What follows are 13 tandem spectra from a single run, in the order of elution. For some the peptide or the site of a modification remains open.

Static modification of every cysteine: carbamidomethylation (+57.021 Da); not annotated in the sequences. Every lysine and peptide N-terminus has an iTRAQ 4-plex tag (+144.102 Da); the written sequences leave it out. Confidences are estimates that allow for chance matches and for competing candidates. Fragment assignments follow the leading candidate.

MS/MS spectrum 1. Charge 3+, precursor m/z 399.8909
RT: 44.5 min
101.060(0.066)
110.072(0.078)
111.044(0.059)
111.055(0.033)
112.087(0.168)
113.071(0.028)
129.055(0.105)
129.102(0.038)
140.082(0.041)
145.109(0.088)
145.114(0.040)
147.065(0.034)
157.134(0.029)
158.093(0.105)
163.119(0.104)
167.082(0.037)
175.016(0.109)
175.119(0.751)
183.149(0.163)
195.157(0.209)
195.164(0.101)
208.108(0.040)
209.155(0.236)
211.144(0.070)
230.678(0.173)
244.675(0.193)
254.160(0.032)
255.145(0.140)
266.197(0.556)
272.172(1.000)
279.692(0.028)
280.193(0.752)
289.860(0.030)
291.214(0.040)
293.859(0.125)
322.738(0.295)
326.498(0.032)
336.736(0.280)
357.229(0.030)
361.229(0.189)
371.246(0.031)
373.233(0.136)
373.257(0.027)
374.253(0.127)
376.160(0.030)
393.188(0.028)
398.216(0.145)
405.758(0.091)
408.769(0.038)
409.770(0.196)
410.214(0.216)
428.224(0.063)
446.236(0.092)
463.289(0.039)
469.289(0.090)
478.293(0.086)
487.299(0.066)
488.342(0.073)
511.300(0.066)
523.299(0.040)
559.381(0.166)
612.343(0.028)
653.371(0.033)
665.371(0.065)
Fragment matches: 175.119 -> y1 +R, 272.172 -> y2 +P, 209.155 -> b1^2 +K, 488.342 -> b2 +A, 244.675 -> b2^2, 559.381 -> b3 +A, 280.193 -> b3^2, 336.736 -> b4^2 +L, 158.093 -> y1-NH3, 254.160 -> y2-H2O, 255.145 -> y2-NH3, 428.224 -> y4-H3PO4, 612.343 -> y6-H3PO4, 371.246 -> b5-H2O^2, 463.289 -> b7-H3PO4^2, 112.087 -> R-NH3 immonium, 145.109 -> whole tag
Proposed peptide: KAALSS[+79.9663]PR (confidence 0.80) or KAALS[+79.9663]SPR (confidence 0.20)
Same sequence; the site is what is uncertain.
Source protein: Integrator complex subunit 3 (Ints3, Q7TPD0)
Position in protein: 988-995

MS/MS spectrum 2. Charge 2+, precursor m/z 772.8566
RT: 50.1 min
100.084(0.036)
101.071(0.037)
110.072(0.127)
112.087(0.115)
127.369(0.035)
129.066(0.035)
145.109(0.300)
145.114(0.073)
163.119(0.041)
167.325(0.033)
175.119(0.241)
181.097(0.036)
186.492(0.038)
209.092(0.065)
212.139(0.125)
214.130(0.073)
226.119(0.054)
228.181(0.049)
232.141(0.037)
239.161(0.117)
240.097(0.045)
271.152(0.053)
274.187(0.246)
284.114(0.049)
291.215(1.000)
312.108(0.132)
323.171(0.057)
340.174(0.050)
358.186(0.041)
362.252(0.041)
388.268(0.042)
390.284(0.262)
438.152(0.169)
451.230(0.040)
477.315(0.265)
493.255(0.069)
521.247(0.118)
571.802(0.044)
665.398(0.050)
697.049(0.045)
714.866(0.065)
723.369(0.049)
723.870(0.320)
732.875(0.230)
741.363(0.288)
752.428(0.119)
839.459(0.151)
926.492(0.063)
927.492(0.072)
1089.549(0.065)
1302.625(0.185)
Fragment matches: 291.215 -> y1 +K, 390.284 -> y2 +V, 477.315 -> y3 +S, 665.398 -> y5 +ST, 752.428 -> y6 +S, 839.459 -> y7 +S, 926.492 -> y8 +S, 1089.549 -> y9 +Y, 312.108 -> b1 +S[+79.9663], 274.187 -> y1-NH3, 271.152 -> b2-H3PO4, 358.186 -> b3-H3PO4, 438.152 -> b3-H2O, 521.247 -> b4-H3PO4, 284.114 -> a1, 723.870 -> parent-H3PO4^2, 145.109 -> whole tag, 927.492 -> y8+i
Proposed peptide: S[+79.9663]GSYSSSSTSVK (confidence 0.95) or SGS[+79.9663]YSSSSTSVK (confidence 0.05)
Same sequence; the site is what is uncertain.
Formula: C55[13C]6H102N15[15N]2O27P
Bonds covered: 9 of 11
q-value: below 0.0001
Source protein: Proteinase-activated receptor 2 (F2rl1, P55086)
Position in protein: 385-396

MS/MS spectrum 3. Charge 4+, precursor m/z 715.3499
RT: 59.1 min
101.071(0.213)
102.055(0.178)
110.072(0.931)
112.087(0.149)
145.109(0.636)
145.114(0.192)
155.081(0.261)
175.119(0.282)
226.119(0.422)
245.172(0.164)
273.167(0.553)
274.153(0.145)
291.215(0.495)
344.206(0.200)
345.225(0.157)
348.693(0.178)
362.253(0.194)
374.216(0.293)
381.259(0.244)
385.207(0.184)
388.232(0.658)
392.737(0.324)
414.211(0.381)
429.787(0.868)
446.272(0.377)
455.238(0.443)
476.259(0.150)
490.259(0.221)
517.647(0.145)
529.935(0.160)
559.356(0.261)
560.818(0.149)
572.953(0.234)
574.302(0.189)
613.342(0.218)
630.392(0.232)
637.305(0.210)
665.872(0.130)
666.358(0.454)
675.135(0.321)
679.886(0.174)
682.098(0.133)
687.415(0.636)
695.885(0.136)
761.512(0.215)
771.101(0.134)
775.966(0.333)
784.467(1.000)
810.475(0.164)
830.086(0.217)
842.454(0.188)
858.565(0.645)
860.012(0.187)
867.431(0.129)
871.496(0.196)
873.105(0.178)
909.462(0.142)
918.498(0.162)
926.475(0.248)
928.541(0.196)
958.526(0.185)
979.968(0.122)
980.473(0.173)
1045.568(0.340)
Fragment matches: 175.119 -> y1 +R, 345.225 -> y3 +LG, 446.272 -> y4 +T, 559.356 -> y5 +L, 630.392 -> y6 +A, 687.415 -> y7 +G, 784.467 -> y8 +P, 392.737 -> y8^2, 871.496 -> y9 +S, 958.526 -> y10 +S, 1045.568 -> y11 +S, 926.475 -> y19^2, 273.167 -> b1 +Q, 385.207 -> b5^2, 909.462 -> b7-H3PO4, 455.238 -> b7-H3PO4^2, 245.172 -> a1, 226.119 -> PGA internal, 101.071 -> Q immonium, 110.072 -> H immonium, 112.087 -> R-NH3 immonium, 145.109 -> whole tag
Proposed peptide: QPQRDAS[+79.9663]PGRGSHSQSSSPGALTLGR (confidence 0.95)
Formula: C110[13C]3H189N41[15N]O43P
Bonds covered: 13 of 25
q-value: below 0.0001
Source protein: Synapsin-1 (Syn1, O88935)
Position in protein: 421-446

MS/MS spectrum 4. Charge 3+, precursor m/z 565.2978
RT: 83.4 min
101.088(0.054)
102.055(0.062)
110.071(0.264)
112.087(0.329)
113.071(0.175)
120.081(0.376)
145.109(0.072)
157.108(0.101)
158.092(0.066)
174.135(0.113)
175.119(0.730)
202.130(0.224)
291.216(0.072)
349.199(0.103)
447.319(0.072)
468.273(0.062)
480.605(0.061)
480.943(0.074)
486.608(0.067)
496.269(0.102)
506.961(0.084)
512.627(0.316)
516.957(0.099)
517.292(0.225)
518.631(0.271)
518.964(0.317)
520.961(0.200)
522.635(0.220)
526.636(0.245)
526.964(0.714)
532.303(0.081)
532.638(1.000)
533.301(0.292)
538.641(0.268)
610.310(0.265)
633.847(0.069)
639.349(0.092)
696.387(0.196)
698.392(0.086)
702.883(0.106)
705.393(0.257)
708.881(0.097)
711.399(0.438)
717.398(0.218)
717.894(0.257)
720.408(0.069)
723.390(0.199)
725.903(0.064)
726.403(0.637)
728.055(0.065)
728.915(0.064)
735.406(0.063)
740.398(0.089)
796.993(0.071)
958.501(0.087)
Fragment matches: 175.119 -> y1 +R, 447.319 -> y2 +K, 202.130 -> b1 +G, 349.199 -> b2 +F, 496.269 -> b3 +F, 610.310 -> b4 +N, 723.390 -> b5 +L, 157.108 -> y1-H2O, 158.092 -> y1-NH3, 705.393 -> b5-H2O, 711.399 -> b10-H3PO4^2, 174.135 -> a1, 468.273 -> a3, 532.638 -> parent-H3PO4^3, 112.087 -> R-NH3 immonium, 120.081 -> F immonium, 145.109 -> whole tag
Proposed peptide: GFFNLNRSS[+79.9663]KR (confidence 0.50) or GFFNLNRS[+79.9663]SKR (confidence 0.50)
Same sequence; the site is what is uncertain.
Source protein: Unconventional myosin-XVIIIa (Myo18a, Q9JMH9)
Position in protein: 44-54

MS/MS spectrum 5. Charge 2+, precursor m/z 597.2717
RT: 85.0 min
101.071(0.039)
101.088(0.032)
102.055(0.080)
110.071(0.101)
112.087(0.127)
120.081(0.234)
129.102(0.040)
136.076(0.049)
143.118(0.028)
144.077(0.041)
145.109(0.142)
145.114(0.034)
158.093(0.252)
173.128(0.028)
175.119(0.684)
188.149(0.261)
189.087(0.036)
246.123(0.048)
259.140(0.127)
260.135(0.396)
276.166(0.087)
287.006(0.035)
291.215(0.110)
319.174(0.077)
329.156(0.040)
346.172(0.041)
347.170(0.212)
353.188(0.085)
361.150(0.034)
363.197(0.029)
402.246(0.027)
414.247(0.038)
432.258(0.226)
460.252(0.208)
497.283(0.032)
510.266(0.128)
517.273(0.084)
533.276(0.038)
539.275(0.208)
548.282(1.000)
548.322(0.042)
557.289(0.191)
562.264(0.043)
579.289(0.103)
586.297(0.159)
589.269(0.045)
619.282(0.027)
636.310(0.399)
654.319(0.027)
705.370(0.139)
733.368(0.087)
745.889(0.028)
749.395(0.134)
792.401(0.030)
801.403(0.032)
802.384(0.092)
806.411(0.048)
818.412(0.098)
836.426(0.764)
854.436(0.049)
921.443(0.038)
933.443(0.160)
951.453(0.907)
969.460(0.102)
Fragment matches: 175.119 -> y1 +R, 276.166 -> y2 +T, 363.197 -> y3 +S, 510.266 -> y4 +F, 260.135 -> b1 +D, 347.170 -> b2 +S, 460.252 -> b3 +L, 517.273 -> b4 +G, 158.093 -> y1-NH3, 259.140 -> y2-NH3, 346.172 -> y3-NH3, 579.289 -> y5-H3PO4, 636.310 -> y6-H3PO4, 749.395 -> y7-H3PO4, 836.426 -> y8-H3PO4, 329.156 -> b2-H2O, 586.297 -> b5-H3PO4, 733.368 -> b6-H3PO4, 921.443 -> b8-H3PO4, 319.174 -> a2, 432.258 -> a3, 548.282 -> parent-H3PO4^2, 189.087 -> ST internal, 112.087 -> R-NH3 immonium, 120.081 -> F immonium, 145.109 -> whole tag
Proposed peptide: DSLGS[+79.9663]FSTR (confidence 0.99)
Formula: C44[13C]3H77N13[15N]O20P
Bonds covered: 8 of 8
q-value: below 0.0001
Source protein: 182 kDa tankyrase-1-binding protein (Tnks1bp1, P58871)
Position in protein: 865-873

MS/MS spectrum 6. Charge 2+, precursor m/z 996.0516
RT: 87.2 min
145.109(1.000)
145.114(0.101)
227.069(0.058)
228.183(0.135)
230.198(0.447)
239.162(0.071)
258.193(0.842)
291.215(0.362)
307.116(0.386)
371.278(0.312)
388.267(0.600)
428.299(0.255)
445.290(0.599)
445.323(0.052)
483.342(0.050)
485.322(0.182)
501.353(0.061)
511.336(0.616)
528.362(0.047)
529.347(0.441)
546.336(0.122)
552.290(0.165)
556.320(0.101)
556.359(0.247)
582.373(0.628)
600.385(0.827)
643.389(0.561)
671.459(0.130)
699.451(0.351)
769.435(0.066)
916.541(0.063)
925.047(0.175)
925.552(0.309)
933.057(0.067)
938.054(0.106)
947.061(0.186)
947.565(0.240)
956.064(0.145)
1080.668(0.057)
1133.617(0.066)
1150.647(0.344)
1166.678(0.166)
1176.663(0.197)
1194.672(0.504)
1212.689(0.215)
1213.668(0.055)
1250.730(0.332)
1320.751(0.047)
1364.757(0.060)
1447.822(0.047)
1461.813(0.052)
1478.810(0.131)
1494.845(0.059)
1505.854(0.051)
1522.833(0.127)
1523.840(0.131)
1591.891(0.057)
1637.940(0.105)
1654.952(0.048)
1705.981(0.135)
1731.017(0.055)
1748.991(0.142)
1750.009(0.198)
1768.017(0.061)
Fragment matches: 291.215 -> y1 +K, 388.267 -> y2 +P, 445.290 -> y3 +G, 546.336 -> y4 +T, 643.389 -> y5 +P, 258.193 -> b1 +L, 371.278 -> b2 +I, 428.299 -> b3 +G, 529.347 -> b4 +T, 600.385 -> b5 +A, 699.451 -> b6 +V, 1080.668 -> b9 +PQR, 1194.672 -> y10-H3PO4, 511.336 -> b4-H2O, 582.373 -> b5-H2O, 1250.730 -> b11-H3PO4, 1505.854 -> b14-H3PO4, 230.198 -> a1, 501.353 -> a4, 671.459 -> a6, 947.061 -> parent-H3PO4^2, 145.109 -> whole tag, 947.565 -> parent-H3PO4^2+i
Proposed peptide: LIGTAVPQRTS[+79.9663]PTGPK (confidence 0.85) or LIGTAVPQRT[+79.9663]SPTGPK (confidence 0.15)
Same sequence; the site is what is uncertain.
Formula: C79[13C]6H148N23[15N]2O27P
Bonds covered: 12 of 15
Source protein: Microtubule-associated protein RP/EB family member 3 (Mapre3, Q6PER3)
Position in protein: 152-167

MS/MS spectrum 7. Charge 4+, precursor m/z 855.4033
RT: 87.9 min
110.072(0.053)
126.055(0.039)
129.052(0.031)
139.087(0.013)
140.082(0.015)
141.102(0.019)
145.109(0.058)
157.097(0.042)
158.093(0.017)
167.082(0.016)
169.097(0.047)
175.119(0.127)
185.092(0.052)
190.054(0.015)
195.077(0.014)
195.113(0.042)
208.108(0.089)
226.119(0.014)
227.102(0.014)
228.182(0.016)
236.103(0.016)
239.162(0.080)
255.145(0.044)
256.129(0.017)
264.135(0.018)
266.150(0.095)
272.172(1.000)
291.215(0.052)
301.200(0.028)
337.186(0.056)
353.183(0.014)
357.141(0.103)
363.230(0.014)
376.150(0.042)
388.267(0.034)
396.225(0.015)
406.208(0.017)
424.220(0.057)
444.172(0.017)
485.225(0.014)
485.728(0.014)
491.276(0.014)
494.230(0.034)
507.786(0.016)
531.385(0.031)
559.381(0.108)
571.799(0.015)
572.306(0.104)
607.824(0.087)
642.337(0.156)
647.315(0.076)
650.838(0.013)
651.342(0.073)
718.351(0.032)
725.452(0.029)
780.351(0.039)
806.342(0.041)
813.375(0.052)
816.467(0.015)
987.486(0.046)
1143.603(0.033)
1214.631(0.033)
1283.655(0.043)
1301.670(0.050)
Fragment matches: 175.119 -> y1 +R, 272.172 -> y2 +P, 647.315 -> y5 +PYD, 718.351 -> y6 +A, 987.486 -> y9 +PAT, 559.381 -> b3 +AAK, 816.467 -> b5 +PC, 507.786 -> b7^2 +PT, 1143.603 -> b8 +E, 572.306 -> b8^2, 607.824 -> b9^2 +A, 1301.670 -> b10 +S, 651.342 -> b10^2, 158.093 -> y1-NH3, 255.145 -> y2-NH3, 1283.655 -> b10-H2O, 642.337 -> b10-H2O^2, 531.385 -> a3, 141.102 -> PA-CO internal, 157.097 -> SP-CO internal, 167.082 -> SP-H2O internal, 169.097 -> PA internal, 185.092 -> SP internal, 195.113 -> PP internal, 256.129 -> ASP internal, 266.150 -> PPA internal, 337.186 -> PPAA internal, 353.183 -> ASPP internal, 357.141 -> PSGD internal, 376.150 -> PYD internal, 424.220 -> PPAAS internal, 444.172 -> PSGDS internal, 145.109 -> whole tag
Proposed peptide: AAKPCPTEASPPAASPSGDSS[+79.9663]PPATAPYDPR (confidence 0.35) or AAKPCPTEASPPAAS[+79.9663]PSGDSSPPATAPYDPR (confidence 0.30) or AAKPCPTEASPPAASPSGDS[+79.9663]SPPATAPYDPR (confidence 0.10) or AAKPCPTEASPPAASPS[+79.9663]GDSSPPATAPYDPR (confidence 0.05)
Same sequence; the site is what is uncertain.
Source protein: Zinc finger CCCH domain-containing protein 4 (Zc3h4, Q6ZPZ3)
Position in protein: 1095-1125

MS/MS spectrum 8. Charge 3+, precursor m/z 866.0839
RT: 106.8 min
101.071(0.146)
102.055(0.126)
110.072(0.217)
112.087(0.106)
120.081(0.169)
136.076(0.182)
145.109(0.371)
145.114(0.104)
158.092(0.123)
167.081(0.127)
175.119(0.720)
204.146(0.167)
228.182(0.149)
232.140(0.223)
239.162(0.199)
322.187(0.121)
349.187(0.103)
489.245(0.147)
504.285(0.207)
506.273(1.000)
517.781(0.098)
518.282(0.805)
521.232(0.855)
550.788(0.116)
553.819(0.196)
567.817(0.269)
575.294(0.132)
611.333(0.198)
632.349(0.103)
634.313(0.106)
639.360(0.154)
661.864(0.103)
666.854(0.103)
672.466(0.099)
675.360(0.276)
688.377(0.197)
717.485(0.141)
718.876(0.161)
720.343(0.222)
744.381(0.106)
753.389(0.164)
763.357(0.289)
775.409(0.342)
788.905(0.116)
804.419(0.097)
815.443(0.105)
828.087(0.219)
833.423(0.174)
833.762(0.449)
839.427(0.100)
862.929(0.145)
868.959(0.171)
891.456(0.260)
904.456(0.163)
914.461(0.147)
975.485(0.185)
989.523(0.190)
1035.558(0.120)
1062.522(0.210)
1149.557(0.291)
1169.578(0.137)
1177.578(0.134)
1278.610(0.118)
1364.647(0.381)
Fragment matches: 175.119 -> y1 +R, 322.187 -> y2 +F, 506.273 -> y4 +PS, 232.140 -> b1 +S, 521.232 -> b4 +SSD, 634.313 -> b5 +L, 763.357 -> b6 +E, 1035.558 -> b7 +K, 518.282 -> b7^2, 567.817 -> b8^2 +V, 611.333 -> b9^2 +S, 675.360 -> b10^2 +Q, 718.876 -> b11^2 +S, 158.092 -> y1-NH3, 489.245 -> y4-NH3, 575.294 -> y5-H3PO4, 688.377 -> y6-H3PO4, 775.409 -> y7-H3PO4, 904.456 -> y8-H3PO4, 975.485 -> y9-H3PO4, 1062.522 -> y10-H3PO4, 1149.557 -> y11-H3PO4, 1364.647 -> y13-H3PO4, 989.523 -> y17-H3PO4^2, 666.854 -> b10-NH3^2, 753.389 -> b12-H2O^2, 788.905 -> b13-H2O^2, 204.146 -> a1, 833.423 -> parent-H3PO4^3, 101.071 -> Q immonium, 102.055 -> E immonium, 112.087 -> R-NH3 immonium, 120.081 -> F immonium, 145.109 -> whole tag, 833.762 -> parent-H3PO4^3+i
Proposed peptide: SSSDLEKVSQSSAESLS[+79.9663]PSFR (confidence 0.99)
Formula: C100[13C]6H175N28[15N]2O43P
Bonds covered: 12 of 20
Source protein: Inactive tyrosine-protein kinase PRAG1 (Prag1, Q571I4)
Position in protein: 704-724

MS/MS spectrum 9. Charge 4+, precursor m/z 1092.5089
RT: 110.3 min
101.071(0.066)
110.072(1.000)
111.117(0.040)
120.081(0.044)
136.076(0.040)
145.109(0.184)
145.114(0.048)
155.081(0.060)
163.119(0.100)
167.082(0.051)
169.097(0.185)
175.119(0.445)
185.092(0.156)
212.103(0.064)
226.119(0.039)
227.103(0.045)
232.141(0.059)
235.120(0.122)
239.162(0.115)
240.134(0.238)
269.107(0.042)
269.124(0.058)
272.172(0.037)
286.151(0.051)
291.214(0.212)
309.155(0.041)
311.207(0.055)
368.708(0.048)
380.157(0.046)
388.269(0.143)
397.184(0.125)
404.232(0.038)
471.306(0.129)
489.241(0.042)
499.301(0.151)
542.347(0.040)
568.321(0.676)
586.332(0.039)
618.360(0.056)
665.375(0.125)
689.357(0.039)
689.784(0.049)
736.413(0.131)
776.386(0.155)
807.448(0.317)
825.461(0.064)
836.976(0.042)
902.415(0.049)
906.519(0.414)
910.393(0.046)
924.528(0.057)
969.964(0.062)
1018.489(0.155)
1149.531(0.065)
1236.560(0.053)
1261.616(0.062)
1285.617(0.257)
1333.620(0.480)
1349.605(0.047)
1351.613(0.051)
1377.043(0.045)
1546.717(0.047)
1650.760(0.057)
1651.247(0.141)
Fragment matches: 175.119 -> y1 +R, 489.241 -> y4 +AQD, 689.357 -> y6 +SI, 776.386 -> y7 +S, 1018.489 -> y9 +NQ, 1149.531 -> y10 +M, 1236.560 -> y11 +S, 1333.620 -> y12 +P, 232.141 -> b1 +S, 499.301 -> b4 +GPL, 568.321 -> b5-H3PO4, 665.375 -> b6-H3PO4, 736.413 -> b7-H3PO4, 807.448 -> b8-H3PO4, 906.519 -> b9-H3PO4, 471.306 -> a4, 155.081 -> GP internal, 167.082 -> PS-H2O internal, 169.097 -> PA internal, 185.092 -> PS internal, 235.120 -> HP internal, 240.134 -> PAA internal, 269.107 -> MH internal, 269.124 -> PGN internal, 397.184 -> PGNQ internal, 101.071 -> Q immonium, 110.072 -> H immonium, 145.109 -> whole tag
Proposed peptide: SGPLS[+79.9663]PAAVPGNQM[+15.9949]PPRPPSGQSDSIMHPSMNQSSIAQDR (confidence 0.80)

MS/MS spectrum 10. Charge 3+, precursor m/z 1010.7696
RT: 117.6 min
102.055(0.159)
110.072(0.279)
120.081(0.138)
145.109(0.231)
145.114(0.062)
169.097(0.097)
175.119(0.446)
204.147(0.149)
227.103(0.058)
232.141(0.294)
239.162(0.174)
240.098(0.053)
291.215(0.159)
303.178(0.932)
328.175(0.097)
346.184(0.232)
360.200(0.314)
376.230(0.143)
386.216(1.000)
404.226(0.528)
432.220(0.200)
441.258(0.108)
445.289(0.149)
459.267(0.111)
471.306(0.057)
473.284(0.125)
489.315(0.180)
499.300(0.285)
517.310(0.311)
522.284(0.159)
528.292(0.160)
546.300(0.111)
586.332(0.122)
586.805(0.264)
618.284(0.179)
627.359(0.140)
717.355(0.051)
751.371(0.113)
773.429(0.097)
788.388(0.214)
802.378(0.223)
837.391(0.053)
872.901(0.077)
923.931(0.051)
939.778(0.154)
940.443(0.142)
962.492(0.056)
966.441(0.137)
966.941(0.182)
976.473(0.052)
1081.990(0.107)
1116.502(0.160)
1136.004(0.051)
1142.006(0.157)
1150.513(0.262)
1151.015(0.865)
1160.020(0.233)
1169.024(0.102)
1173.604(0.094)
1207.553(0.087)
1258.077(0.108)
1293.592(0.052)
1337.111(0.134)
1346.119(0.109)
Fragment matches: 175.119 -> y1 +R, 432.220 -> y3 +EQ, 618.284 -> y5 +GE, 717.355 -> y6 +V, 788.388 -> y7 +A, 522.284 -> y9^2 +VR, 586.805 -> y10^2 +E, 802.378 -> y14^2, 232.141 -> b1 +S, 303.178 -> b2 +A, 404.226 -> b3 +T, 517.310 -> b4 +L, 966.441 -> y18-H3PO4^2, 386.216 -> b3-H2O, 499.300 -> b4-H2O, 586.332 -> b5-H3PO4, 204.147 -> a1, 376.230 -> a3, 489.315 -> a4, 102.055 -> E immonium, 145.109 -> whole tag, 966.941 -> y18-H3PO4^2+i
Proposed peptide: SATLS[+79.9663]STESTAS[+79.9663]GMQDEVRAVGEEQR (confidence 0.20) or SATLS[+79.9663]STES[+79.9663]TASGMQDEVRAVGEEQR (confidence 0.20) or SATLS[+79.9663]STEST[+79.9663]ASGMQDEVRAVGEEQR (confidence 0.10) or SATLSS[+79.9663]TESTAS[+79.9663]GMQDEVRAVGEEQR (confidence 0.10)
Same sequence; the site is what is uncertain.

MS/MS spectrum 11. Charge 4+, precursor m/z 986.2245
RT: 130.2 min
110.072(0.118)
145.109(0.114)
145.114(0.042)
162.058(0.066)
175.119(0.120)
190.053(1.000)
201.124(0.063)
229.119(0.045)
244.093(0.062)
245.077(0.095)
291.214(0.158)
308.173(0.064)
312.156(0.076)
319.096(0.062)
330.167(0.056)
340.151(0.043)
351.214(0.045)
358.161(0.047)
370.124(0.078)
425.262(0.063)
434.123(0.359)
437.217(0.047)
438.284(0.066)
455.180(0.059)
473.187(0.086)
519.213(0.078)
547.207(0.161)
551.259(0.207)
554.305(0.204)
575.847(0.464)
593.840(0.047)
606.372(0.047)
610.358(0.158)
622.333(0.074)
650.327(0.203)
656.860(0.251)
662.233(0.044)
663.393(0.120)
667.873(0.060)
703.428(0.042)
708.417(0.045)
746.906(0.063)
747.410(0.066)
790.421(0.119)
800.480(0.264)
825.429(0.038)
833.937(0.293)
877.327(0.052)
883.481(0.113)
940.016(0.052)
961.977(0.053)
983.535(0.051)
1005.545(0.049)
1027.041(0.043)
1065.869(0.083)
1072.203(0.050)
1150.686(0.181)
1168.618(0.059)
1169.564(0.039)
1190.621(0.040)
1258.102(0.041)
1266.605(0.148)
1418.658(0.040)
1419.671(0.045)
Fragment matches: 175.119 -> y1 +R, 425.262 -> y3 +HL, 554.305 -> y4 +E, 1266.605 -> y22^2, 308.173 -> b1 +Y, 437.217 -> b2 +E, 551.259 -> b3 +N, 650.327 -> b4 +V, 593.840 -> b9^2, 1258.102 -> y22-NH3^2, 656.860 -> b11-H3PO4^2, 622.333 -> a4, 110.072 -> H immonium, 145.109 -> whole tag
Proposed peptide: YENVPLIGRGS[+79.9663]PPPTYSPSMRPTYMSVADEHLR (confidence 0.85)
Formula: C168[13C]3H266N46[15N]O54PS2
Bonds covered: 9 of 32
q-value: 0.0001
Source protein: Protein tweety homolog 2 (Ttyh2, Q3TH73)
Position in protein: 494-526

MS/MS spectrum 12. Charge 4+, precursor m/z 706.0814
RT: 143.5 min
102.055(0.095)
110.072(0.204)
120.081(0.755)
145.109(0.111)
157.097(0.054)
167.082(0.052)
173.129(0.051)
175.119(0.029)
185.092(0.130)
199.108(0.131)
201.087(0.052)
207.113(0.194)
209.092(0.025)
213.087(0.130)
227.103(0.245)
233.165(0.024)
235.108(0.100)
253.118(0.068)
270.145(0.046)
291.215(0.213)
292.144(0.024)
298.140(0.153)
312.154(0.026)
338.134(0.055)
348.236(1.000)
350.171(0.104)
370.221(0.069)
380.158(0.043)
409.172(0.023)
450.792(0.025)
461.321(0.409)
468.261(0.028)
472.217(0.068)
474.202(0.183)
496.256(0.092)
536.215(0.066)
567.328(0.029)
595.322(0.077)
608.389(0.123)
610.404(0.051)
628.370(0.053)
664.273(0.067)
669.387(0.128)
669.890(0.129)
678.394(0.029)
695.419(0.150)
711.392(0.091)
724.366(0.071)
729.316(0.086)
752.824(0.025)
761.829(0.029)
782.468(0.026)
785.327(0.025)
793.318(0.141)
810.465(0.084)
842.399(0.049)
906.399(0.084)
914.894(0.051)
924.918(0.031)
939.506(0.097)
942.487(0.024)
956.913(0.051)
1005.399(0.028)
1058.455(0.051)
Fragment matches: 291.215 -> y1 +K, 348.236 -> y2 +G, 461.321 -> y3 +L, 608.389 -> y4 +F, 695.419 -> y5 +S, 292.144 -> b1 +M[+15.9949], 536.215 -> b3 +ED, 664.273 -> b4 +Q, 793.318 -> b5 +E, 906.399 -> b6 +L, 678.394 -> y5-NH3, 472.217 -> b3-CH4SO, 729.316 -> b5-CH4SO, 842.399 -> b6-CH4SO, 914.894 -> b14-H3PO4^2, 1005.399 -> b15-H2O^2, 199.108 -> PE-CO internal, 207.113 -> SF-CO internal, 209.092 -> PE-H2O internal, 227.103 -> PE internal, 235.108 -> SF internal, 102.055 -> E immonium, 110.072 -> H immonium, 120.081 -> F immonium, 145.109 -> whole tag
Proposed peptide: M[+15.9949]EDQELM[+15.9949]S[+79.9663]PEHTLETVSFLGK (confidence 0.80) or M[+15.9949]EDQELM[+15.9949]SPEHT[+79.9663]LETVSFLGK (confidence 0.15)
Same sequence; the site is what is uncertain.
Source protein: Nestin (Nes, Q6P5H2)
Position in protein: 616-636

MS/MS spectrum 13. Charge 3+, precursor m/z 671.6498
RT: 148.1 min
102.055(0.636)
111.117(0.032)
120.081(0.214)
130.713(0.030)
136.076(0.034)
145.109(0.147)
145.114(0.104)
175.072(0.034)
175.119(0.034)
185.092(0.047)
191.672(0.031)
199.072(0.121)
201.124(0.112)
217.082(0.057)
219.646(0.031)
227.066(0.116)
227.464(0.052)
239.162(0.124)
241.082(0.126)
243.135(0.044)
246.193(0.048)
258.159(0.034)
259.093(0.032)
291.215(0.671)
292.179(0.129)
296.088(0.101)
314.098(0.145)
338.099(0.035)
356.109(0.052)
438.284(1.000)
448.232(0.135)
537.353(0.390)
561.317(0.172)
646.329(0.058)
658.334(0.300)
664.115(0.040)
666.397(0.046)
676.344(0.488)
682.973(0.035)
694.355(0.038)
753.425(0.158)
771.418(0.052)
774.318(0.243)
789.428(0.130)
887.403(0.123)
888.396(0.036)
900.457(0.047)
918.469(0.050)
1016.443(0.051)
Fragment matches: 291.215 -> y1 +K, 438.284 -> y2 +F, 219.646 -> y2^2, 537.353 -> y3 +V, 666.397 -> y4 +E, 753.425 -> y5 +S, 292.179 -> b1 +F, 774.318 -> b5, 887.403 -> b6 +L, 1016.443 -> b7 +E, 448.232 -> b3-H3PO4, 561.317 -> b4-H3PO4, 676.344 -> b5-H3PO4, 789.428 -> b6-H3PO4, 918.469 -> b7-H3PO4, 199.072 -> SE-H2O internal, 217.082 -> SE internal, 241.082 -> EE-H2O internal, 243.135 -> LE internal, 259.093 -> EE internal, 102.055 -> E immonium, 120.081 -> F immonium, 145.109 -> whole tag
Proposed peptide: FSS[+79.9663]LDLEEDSEVFK (confidence 0.65) or FS[+79.9663]SLDLEEDSEVFK (confidence 0.30)
Same sequence; the site is what is uncertain.
Source protein: PDZ and LIM domain protein 2 (Pdlim2, Q8R1G6)
Position in protein: 208-221

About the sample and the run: The sample was obtained from Mus musculus. Recorded for this sample: material: primary astrocytes; extract: singly phosphorylated peptides; fraction: 2. Proteins were subjected to digestion with trypsin. Acquired on Q Exactive.